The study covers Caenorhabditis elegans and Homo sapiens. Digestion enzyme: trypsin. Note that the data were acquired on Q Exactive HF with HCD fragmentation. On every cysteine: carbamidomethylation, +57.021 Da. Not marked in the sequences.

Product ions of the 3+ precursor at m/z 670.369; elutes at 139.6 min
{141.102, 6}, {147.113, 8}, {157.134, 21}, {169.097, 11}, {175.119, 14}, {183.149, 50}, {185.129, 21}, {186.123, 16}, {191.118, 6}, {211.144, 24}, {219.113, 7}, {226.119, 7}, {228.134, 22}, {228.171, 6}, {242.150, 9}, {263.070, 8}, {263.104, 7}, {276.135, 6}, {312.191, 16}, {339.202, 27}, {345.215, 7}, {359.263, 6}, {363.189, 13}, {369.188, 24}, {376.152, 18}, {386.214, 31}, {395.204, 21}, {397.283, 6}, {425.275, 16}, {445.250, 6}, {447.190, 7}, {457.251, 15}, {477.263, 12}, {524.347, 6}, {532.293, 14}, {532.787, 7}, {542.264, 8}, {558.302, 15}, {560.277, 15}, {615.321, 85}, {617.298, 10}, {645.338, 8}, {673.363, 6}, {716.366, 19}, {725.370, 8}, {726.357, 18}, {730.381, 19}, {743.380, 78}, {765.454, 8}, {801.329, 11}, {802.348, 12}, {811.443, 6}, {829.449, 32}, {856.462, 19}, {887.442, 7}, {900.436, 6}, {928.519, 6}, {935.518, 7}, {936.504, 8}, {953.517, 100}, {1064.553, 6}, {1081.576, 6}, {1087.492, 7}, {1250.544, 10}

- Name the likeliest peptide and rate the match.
  1) LAIM(+15.99)DLGVVQPLQGTAPNR [near certain, 99%]

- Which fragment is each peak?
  {"y9": 953.517, "y6": 615.321, "y7": 743.380, "internal PL-CO": 183.149, "b8": 829.449, "y3": 386.214, "internal QPL": 339.202, "internal PL": 211.144, "y3-NH3": 369.188, "internal VQ": 228.134, "b2": 185.129, "a2": 157.134, "b7": 730.381, "y8": 856.462, "y7-NH3": 726.357, "internal IM(+15.99)D": 376.152, "y5": 558.302, "b5": 560.277, "y4": 457.251, "y1": 175.119, "y7-H2O++": 363.189, "y9++": 477.263, "internal AP": 169.097, "internal LQ": 242.150, "b5-H2O": 542.264, "internal M(+15.99)D": 263.070, "b8-CH4SO": 765.454, "y7-H2O": 725.370, "internal AIM(+15.99)D": 447.190, "internal QP": 226.119, "b6": 673.363, "b4": 445.250, "internal AP-CO": 141.102, "b8-H2O": 811.443, "y10-NH3": 1064.553, "b9": 928.519, "y10": 1081.576}

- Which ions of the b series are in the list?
  b2, b4, b5, b6, b7, b8 and b9.

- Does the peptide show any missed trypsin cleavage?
  None present.

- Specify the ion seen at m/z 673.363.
  The signal at m/z 673.363 corresponds to b6, namely the first 6 residues (LAIMDL), charge 1+.

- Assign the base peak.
  The ion observed at m/z 953.517 is y9. It represents the last 9 residues (PLQGTAPNR), charge 1+.